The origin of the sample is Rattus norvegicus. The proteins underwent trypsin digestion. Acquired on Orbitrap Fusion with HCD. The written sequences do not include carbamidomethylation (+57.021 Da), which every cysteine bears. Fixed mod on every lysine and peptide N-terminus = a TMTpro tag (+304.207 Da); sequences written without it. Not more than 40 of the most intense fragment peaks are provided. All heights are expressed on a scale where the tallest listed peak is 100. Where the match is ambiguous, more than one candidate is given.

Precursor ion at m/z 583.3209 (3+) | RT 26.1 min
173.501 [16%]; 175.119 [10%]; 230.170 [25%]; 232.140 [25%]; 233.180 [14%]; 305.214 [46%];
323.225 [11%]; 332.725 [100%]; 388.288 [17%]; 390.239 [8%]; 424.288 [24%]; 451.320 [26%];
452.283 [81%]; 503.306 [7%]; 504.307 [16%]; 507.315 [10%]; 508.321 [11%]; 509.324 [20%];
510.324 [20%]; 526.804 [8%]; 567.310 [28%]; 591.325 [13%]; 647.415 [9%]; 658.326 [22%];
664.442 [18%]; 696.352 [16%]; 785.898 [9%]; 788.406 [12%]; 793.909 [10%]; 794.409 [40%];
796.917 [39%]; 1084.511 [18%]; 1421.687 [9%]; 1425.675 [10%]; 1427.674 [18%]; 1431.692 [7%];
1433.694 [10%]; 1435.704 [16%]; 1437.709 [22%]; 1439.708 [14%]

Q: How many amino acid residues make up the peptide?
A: 10 residues long.

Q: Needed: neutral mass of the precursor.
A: 1746.941 Da, which is the difference m/z − 1.00728 multiplied by 3.

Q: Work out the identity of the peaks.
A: {"y1": 451.320, "y3": 664.442, "y3++": 332.725, "y4++": 390.239, "y7++": 526.804, "y8++": 591.325, "b1": 452.283, "b2": 567.310, "b3": 696.352, "b7": 1084.511, "y3-NH3": 647.415, "a1": 424.288, "tag ion": 305.214}

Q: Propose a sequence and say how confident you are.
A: FDETTADGRK
Reliability: secure

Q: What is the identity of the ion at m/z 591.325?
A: The peak at m/z 591.325 belongs to y8++, i.e. the last 8 residues (ETTADGRK), charge 2+.

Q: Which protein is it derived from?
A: Fatty acid-binding protein 5 (Fabp5, P55053), residues 73 to 82.

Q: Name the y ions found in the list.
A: y1, y3, y4, y7 and y8.

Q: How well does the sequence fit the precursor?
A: The computed m/z is 583.3205; the error is therefore +0.6 ppm.